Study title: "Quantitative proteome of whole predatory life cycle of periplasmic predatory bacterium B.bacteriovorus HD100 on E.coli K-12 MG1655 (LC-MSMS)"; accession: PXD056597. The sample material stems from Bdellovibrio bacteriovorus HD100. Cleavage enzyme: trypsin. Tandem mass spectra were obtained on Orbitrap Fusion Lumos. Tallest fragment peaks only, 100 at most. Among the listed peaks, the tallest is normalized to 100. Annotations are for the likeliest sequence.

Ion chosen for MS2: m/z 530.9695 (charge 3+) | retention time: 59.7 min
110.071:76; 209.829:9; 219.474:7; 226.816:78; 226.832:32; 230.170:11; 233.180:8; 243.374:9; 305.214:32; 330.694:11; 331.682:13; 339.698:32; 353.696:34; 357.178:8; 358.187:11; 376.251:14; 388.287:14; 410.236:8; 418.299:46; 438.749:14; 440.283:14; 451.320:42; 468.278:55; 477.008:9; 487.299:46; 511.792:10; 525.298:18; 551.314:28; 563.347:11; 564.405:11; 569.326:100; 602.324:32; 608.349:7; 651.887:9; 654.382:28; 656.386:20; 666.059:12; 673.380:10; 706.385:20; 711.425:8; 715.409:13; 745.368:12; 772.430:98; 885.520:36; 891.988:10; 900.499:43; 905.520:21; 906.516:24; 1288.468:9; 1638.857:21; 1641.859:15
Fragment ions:
487.299,y4
602.324,y5 +D
715.409,y6 +I
772.430,y7 +G
885.520,y8 +L
511.792,y9 2+ +H
468.278,b1 +[TMTpro]-Y
569.326,b2 +T
706.385,b3 +H
353.696,b3 2+
410.236,b4 2+ +L
438.749,b5 2+ +G
673.380,b9 2+
551.314,b2-H2O
440.283,a1
525.298,p-NH3 3+
357.178,int. IDQ
110.071,immonium H
305.214,intact tag
Best match: [TMTpro]-YTHLGIDQLAR (99%)
Mods: a TMTpro tag on the N-terminus
Calculated mass: 1589.8850 Da
Mass error: +1.0 ppm
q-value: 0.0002
Precursor neutral mass: 1589.887 Da